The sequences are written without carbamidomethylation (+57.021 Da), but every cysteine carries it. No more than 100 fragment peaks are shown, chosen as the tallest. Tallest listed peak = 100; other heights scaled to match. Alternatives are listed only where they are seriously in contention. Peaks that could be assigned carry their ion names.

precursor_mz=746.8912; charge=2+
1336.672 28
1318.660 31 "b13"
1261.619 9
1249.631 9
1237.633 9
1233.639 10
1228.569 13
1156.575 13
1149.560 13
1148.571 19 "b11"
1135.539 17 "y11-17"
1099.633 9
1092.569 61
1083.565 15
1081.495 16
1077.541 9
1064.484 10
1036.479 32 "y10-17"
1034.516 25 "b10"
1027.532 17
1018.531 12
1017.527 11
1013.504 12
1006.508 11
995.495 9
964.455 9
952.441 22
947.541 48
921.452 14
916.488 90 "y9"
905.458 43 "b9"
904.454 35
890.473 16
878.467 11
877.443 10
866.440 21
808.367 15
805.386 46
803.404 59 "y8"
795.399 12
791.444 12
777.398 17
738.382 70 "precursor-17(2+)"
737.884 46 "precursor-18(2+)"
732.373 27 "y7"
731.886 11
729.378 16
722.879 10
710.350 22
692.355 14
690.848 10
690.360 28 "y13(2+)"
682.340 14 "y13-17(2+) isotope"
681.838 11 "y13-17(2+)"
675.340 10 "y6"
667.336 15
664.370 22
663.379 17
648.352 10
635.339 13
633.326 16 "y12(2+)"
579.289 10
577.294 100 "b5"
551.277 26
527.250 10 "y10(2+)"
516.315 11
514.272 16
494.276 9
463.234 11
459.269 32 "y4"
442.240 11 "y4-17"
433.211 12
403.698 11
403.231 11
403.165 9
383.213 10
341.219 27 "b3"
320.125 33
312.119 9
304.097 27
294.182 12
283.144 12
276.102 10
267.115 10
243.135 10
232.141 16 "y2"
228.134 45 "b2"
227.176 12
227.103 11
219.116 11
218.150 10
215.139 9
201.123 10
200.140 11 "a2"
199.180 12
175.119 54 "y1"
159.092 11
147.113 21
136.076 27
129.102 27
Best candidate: LNLVDLAGSENIGR plus a sodium ion in place of a proton (+21.982 Da), site not determined
Match confidence: 90%
Taxon: Homo sapiens

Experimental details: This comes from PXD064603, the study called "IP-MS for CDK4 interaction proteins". Organism of origin: Homo sapiens. Conditions of this sample: strain: HEK-293T; material: cells; genotype: Flag-CDK4 overexpression; treatment: anti-Flag immunoprecipitation; time: 48 h after transfection; extract: Flag M2-agarose pull-down, SDS-PAGE. enzyme=trypsin. MS instrument: Orbitrap Fusion Lumos | fragmentation: HCD.